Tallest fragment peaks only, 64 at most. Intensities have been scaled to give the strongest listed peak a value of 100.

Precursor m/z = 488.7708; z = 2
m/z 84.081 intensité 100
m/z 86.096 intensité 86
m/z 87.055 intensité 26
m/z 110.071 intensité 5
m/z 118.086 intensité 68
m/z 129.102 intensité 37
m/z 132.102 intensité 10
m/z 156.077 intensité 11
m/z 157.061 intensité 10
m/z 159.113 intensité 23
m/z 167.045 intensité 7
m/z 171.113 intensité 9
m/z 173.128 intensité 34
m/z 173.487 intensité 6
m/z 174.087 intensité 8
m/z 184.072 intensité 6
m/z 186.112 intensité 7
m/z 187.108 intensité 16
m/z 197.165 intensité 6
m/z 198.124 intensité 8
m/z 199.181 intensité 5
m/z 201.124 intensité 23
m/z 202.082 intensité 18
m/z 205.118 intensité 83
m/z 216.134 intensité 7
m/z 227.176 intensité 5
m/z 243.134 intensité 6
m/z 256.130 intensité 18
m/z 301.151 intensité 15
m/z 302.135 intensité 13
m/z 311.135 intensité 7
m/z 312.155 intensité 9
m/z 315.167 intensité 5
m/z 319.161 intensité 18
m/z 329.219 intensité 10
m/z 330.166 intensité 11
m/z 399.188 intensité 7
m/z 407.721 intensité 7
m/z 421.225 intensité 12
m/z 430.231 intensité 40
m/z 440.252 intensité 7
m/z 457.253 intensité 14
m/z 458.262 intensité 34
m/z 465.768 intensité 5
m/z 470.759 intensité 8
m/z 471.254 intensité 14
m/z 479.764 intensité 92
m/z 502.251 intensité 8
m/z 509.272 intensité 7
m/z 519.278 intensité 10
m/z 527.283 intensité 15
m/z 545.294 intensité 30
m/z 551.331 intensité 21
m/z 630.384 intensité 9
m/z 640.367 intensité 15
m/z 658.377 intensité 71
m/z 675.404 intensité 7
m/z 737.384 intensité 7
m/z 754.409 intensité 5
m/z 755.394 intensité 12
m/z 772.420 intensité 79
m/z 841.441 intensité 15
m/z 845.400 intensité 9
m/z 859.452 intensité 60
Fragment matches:
y1	118.086
y2	205.118
y3	319.161
b3	330.166
b6	658.377
b7	772.420
b8	859.452
b8(2+)	430.231
y2-H2O	187.108
y3-H2O	301.151
y3-NH3	302.135
b3-H2O	312.155
b6-H2O	640.367
b7-H2O	754.409
b7-NH3	755.394
b8-H2O	841.441
b8-H2O(2+)	421.225
a6	630.384
parent-H2O(2+)	479.764
internal IS-CO	173.128
internal NS-CO	174.087
internal NS-H2O	184.072
internal SK-H2O	198.124
internal IS	201.124
internal NS	202.082
internal SK	216.134
internal ISK	329.219
imm(K-NH3)	84.081
imm(L/I)	86.096
imm(N)	87.055
Shortlist:
- ITDISKNSV | fairly high, 85%
- another sequence or form | very low, 15%
Modifications: none | Calculated monoisotopic mass: 975.5237 Da | Explained intensity: 72% | Cleavages seen: 4 of 8 | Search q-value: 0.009 | Species: Homo sapiens | Order not shown by the fragments: I1-D3, I4-K6

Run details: Taxonomy: Homo sapiens. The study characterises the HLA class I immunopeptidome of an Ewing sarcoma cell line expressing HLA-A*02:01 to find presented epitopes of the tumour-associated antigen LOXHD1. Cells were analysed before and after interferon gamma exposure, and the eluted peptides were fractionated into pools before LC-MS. Sample details: run type: fraction series; strain: SK-N-MC expressing HLA-A*02:01; material: cells; health: Ewing sarcoma; treatment: interferon gamma; dose: 100 IU/mL; time: 24 h; extract: HLA class I peptides (bb7.2 immunoprecipitation); fraction: 1. Digestion: none; peptides measured without protease treatment. Fragmentation: HCD; instrument: Orbitrap Fusion.